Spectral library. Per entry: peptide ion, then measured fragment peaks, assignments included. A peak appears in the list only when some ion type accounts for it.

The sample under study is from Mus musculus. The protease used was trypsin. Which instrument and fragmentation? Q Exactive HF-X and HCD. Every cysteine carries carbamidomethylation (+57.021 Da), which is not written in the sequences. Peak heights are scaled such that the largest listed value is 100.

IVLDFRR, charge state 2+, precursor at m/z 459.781
120.081 55 Imm-F
175.119 100 y1
185.165 75 a2
213.160 39 b2
353.703 25 y5^2
403.239 30 y6^2
689.376 31 y5-NH3
706.401 24 y5
Est. probability: 0.90

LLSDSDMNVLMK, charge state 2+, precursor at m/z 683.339
104.053 10 Imm-M
129.103 50 y1-H2O
130.086 15 y1-NH3
147.113 35 y1
199.181 100 a2
227.177 38 b2
278.154 10 y2
391.238 11 y3
937.448 13 y8
1052.472 13 y9
1139.511 52 y10
Est. probability: 0.99